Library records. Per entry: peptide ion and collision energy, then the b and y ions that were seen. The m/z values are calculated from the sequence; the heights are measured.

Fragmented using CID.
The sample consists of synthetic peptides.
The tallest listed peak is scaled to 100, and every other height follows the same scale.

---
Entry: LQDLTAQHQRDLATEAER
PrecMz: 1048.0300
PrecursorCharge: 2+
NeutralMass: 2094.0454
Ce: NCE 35
peaks:
  869.945: 100  # y15 2+
  789.410: 47  # y7
  1306.650: 45  # b11
  860.934: 39  # b15 2+
  1720.861: 23  # b15
  960.974: 20  # b17 2+
  1591.819: 18  # b14
  927.459: 14  # y16 2+
  375.199: 12  # y3
  904.437: 12  # y8
  1920.941: 11  # b17
  796.413: 9  # b14 2+
  676.326: 6  # y6
  745.889: 6  # b13 2+
  896.453: 6  # b16 2+
  1191.623: 6  # b10
  1419.734: 6  # b12
  907.463: 5  # b8
  1035.522: 5  # b9
  762.879: 4  # y13 2+
  770.404: 4  # b7
  1490.771: 4  # b13
  504.241: 3  # y4
  710.371: 3  # b12 2+
  813.403: 3  # y14 2+
  991.488: 3  # y17 2+
  357.177: 2  # b3
  530.773: 2  # y9 2+
  605.289: 2  # y5
  663.331: 2  # y11 2+
  727.361: 2  # y12 2+
  1791.898: 2  # b16
  304.162: 1  # y2
  596.315: 1  # b10 2+
  642.346: 1  # b6
  1188.597: 1  # y10

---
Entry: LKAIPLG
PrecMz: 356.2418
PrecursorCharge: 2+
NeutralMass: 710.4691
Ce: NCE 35
peaks:
  286.176: 100  # y3
  426.307: 87  # b4
  318.726: 79  # b6 2+
  523.360: 16  # b5
  242.186: 11  # b2
  636.444: 9  # b6
  299.700: 8  # y6 2+
  470.297: 8  # y5
  262.184: 7  # b5 2+
  313.223: 5  # b3
  189.123: 3  # y2
  399.260: 3  # y4
  598.392: 3  # y6

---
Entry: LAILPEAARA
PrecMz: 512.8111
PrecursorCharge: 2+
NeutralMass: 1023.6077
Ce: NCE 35
peaks:
  614.326: 100  # y6
  411.297: 51  # b4
  298.213: 26  # b3
  468.287: 15  # b9 2+
  727.410: 11  # y7
  307.666: 6  # y6 2+
  364.208: 4  # y7 2+
  456.269: 3  # y9 2+
  246.156: 2  # y2
  420.751: 2  # y8 2+
  708.429: 2  # b7
  779.466: 2  # b8
  840.494: 2  # y8
  185.128: 1  # b2
  317.193: 1  # y3

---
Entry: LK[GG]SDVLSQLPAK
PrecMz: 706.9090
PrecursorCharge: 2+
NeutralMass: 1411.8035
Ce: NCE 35
peaks:
  1057.589: 100  # y10
  650.367: 47  # y11 2+
  643.377: 45  # y6
  1098.615: 38  # b9
  657.357: 32  # b5
  756.461: 31  # y7
  315.203: 28  # y3
  356.229: 25  # b2
  855.530: 23  # y8
  770.441: 20  # b6
  970.557: 18  # y9
  428.287: 15  # y4
  985.531: 13  # b8
  443.261: 10  # b3
  558.288: 10  # b4
  857.473: 10  # b7
  1266.705: 10  # b11
  556.345: 9  # y5
  529.298: 6  # y10 2+
  598.338: 6  # b10 2+
  549.811: 5  # b9 2+
  633.856: 5  # b11 2+
  485.782: 4  # y9 2+
  218.150: 3  # y2
  385.724: 3  # b6 2+
  429.240: 3  # b7 2+
  1195.668: 3  # b10
  378.734: 2  # y7 2+
  493.269: 2  # b8 2+

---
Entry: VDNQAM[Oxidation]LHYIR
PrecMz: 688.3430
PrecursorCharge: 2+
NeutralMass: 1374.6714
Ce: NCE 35
peaks:
  581.295: 100  # y9 2+
  588.325: 45  # y4
  451.266: 43  # y3
  351.208: 36  # y5 2+
  919.482: 29  # y7
  701.409: 24  # y5
  848.445: 24  # y6
  925.420: 21  # b8
  638.809: 14  # y10 2+
  288.203: 12  # y2
  1201.567: 12  # b10
  1088.483: 10  # b9
  457.204: 5  # b4
  524.274: 5  # y8 2+
  528.241: 5  # b5
  788.361: 5  # b7
  1047.540: 5  # y8
  675.277: 2  # b6

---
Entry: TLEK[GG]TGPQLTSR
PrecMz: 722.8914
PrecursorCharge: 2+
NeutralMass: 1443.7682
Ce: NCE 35
peaks:
  859.463: 100  # y8
  758.416: 91  # y7
  687.367: 39  # b5
  701.394: 38  # y6
  615.826: 32  # y10 2+
  586.320: 31  # b4
  551.304: 29  # y9 2+
  363.199: 24  # y3
  1082.584: 22  # b9
  215.139: 21  # b2
  476.283: 19  # y4
  744.389: 17  # b6
  672.367: 13  # y11 2+
  1101.601: 13  # y9
  1183.632: 12  # b10
  372.698: 10  # b6 2+
  344.182: 9  # b3
  485.254: 8  # b8 2+
  841.441: 7  # b7
  969.500: 7  # b8
  1230.644: 7  # y10
  262.151: 5  # y2
  604.341: 5  # y5
  1270.664: 4  # b11
  592.320: 3  # b10 2+
  421.224: 1  # b7 2+
  430.235: 1  # y8 2+

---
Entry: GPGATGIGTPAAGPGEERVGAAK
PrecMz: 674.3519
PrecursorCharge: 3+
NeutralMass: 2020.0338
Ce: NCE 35
peaks:
  734.381: 100  # y16 2+
  869.958: 90  # y19 2+
  819.434: 84  # y18 2+
  655.347: 30  # y14 2+
  535.783: 24  # y11 2+
  790.923: 24  # y17 2+
  933.987: 20  # y21 2+
  365.714: 10  # y7 2+
  705.870: 8  # y15 2+
  283.140: 7  # b4
  905.476: 7  # y20 2+
  554.293: 6  # b7
  384.188: 5  # b5
  441.209: 3  # b6
  507.272: 3  # y10 2+
  571.302: 3  # y12 2+
  1070.559: 3  # y11
  712.362: 2  # b9
  937.971: 2  # b22 2+
  1013.537: 2  # y10
  212.103: 1  # b3
  611.315: 1  # b8
  730.421: 1  # y7
  1309.686: 1  # y14

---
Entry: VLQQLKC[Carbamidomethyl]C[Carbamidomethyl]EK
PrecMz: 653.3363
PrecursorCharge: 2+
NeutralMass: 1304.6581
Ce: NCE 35
peaks:
  603.802: 100  # y9 2+
  596.217: 96  # y4
  724.312: 96  # y5
  837.396: 69  # y6
  547.260: 61  # y8 2+
  965.454: 55  # y7
  582.361: 29  # b5
  1093.513: 27  # y8
  1159.560: 22  # b9
  436.186: 20  # y3
  341.218: 18  # b3
  469.277: 14  # b4
  483.231: 10  # y7 2+
  870.487: 10  # b7
  213.160: 8  # b2
  1030.517: 6  # b8
  276.155: 4  # y2
  419.202: 4  # y6 2+
  580.284: 4  # b9 2+
  710.456: 4  # b6
  435.747: 2  # b7 2+

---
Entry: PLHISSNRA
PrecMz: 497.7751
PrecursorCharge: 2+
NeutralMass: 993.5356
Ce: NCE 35
peaks:
  392.707: 100  # y7 2+
  534.263: 40  # y5
  647.347: 33  # y6
  453.251: 26  # b8 2+
  461.287: 21  # b4
  348.203: 19  # b3
  784.406: 14  # y7
  449.249: 10  # y8 2+
  447.231: 7  # y4
  548.319: 3  # b5
  211.144: 2  # b2

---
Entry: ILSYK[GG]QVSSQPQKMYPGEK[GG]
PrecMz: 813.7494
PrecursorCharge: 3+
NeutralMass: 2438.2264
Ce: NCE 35
peaks:
  1107.036: 100  # y17 2+
  796.891: 94  # y13 2+
  544.273: 84  # y4
  1090.046: 38  # b18 2+
  596.295: 36  # y9 2+
  948.488: 29  # b15 2+
  747.356: 23  # y12 2+
  1063.520: 23  # y16 2+
  946.536: 14  # b7
  981.989: 14  # y15 2+
  261.156: 13  # y1
  707.336: 12  # y5
  1191.583: 12  # y9
  719.409: 11  # b5
  1248.658: 9  # b10
  703.840: 8  # y11 2+
  737.388: 8  # b12 2+
  866.956: 8  # b14 2+
  997.014: 8  # b16 2+
  673.359: 6  # b11 2+
  1033.568: 6  # b8
  1163.578: 6  # y18 2+
  447.220: 5  # y3
  847.467: 5  # b6
  860.920: 5  # y14 2+
  966.471: 5  # y7
  1025.525: 5  # b17 2+
  1120.600: 5  # b9
  314.207: 4  # b3
  390.198: 4  # y2
  660.324: 4  # y10 2+
  838.376: 4  # y6
  354.172: 3  # y5 2+
  473.771: 3  # b7 2+
  560.803: 3  # b9 2+
  1094.530: 3  # y8
  419.692: 2  # y6 2+
  424.237: 2  # b6 2+
  477.271: 2  # b4
  517.287: 2  # b8 2+
  547.769: 2  # y8 2+
  483.739: 1  # y7 2+
  624.833: 1  # b10 2+

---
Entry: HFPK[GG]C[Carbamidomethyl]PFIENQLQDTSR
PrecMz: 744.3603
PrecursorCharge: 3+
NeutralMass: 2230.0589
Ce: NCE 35
peaks:
  961.470: 100  # y8
  973.973: 90  # y15 2+
  571.284: 75  # b8 2+
  719.368: 69  # y6
  606.284: 64  # y5
  285.135: 54  # b2
  813.398: 52  # b12 2+
  514.742: 51  # b7 2+
  692.827: 50  # b10 2+
  1090.512: 48  # y9
  478.226: 44  # y4
  635.805: 33  # b9 2+
  877.428: 33  # b13 2+
  724.362: 28  # y12 2+
  784.356: 24  # b5
  847.427: 24  # y7
  756.856: 23  # b11 2+
  934.941: 20  # b14 2+
  985.465: 18  # b15 2+
  1028.477: 16  # b7
  1047.507: 16  # y16 2+
  1203.596: 15  # y10
  363.199: 13  # y3
  481.239: 12  # y8 2+
  675.836: 12  # y11 2+
  1141.561: 11  # b8
  624.325: 9  # b4
  925.447: 8  # y14 2+
  602.302: 7  # y10 2+
  804.378: 7  # y13 2+
  312.666: 6  # b4 2+
  441.208: 6  # b6 2+
  881.409: 6  # b6
  1270.604: 6  # b9
  262.151: 5  # y2
  545.760: 5  # y9 2+
  392.682: 3  # b5 2+
  360.188: 2  # y6 2+
  382.187: 2  # b3
  1447.718: 2  # y12
  239.616: 1  # y4 2+
  424.217: 1  # y7 2+
  1607.748: 1  # y13